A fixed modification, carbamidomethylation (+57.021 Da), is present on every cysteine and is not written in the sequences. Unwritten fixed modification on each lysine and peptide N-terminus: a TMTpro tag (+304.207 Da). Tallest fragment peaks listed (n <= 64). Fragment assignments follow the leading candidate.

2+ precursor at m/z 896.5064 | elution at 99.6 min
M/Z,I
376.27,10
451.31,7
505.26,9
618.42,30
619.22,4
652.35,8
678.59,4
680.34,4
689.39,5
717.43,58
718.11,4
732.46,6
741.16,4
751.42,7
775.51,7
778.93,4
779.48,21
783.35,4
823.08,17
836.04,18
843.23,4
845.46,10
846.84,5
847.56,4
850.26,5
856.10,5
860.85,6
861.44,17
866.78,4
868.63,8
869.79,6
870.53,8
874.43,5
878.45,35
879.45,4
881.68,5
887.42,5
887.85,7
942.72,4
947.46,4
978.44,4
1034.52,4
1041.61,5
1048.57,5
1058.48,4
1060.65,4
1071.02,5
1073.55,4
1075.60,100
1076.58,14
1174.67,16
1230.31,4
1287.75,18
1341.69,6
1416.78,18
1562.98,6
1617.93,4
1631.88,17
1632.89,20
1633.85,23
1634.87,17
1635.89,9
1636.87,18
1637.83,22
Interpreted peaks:
mz,ion
652.35,y(5)
751.42,y(6) +V
978.44,y(8) +QV
1075.60,y(9) +P
1174.67,y(10) +V
1287.75,y(11) +L
1416.78,y(12) +E
376.27,b(1) +A
505.26,b(2) +E
618.42,b(3) +L
717.43,b(4) +V
942.72,b(6) +PQ
1041.61,b(7) +V
1617.93,b(12)
1058.48,y(9)-NH3
689.39,a(4)
619.22,b(3) isotope
1076.58,y(9) isotope
Match: AELVPQVVSGWFR
Conf.: 99%
Modified residues: only the fixed ones
Precursor mass error: -1.2 ppm
Matched intensity: 43%
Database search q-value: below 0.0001
Source protein: Hydrolase (KY5_8030, A0A291QN98)
Protein positions: 89-101
Protein's organism: Streptomyces formicae
Observed mass: 1790.998 Da
Order not shown by the fragments: S9-F12

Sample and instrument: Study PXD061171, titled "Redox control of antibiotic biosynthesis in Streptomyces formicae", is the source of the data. The sample comes from Streptomyces formicae. Conditions of this sample: material: whole-cell biomass; medium: SFM agar; time: 5 days growth. The digestion used trypsin. Fragment spectra were generated by CID and measured on Orbitrap Eclipse. Fragment tolerance: 0.5 m/z.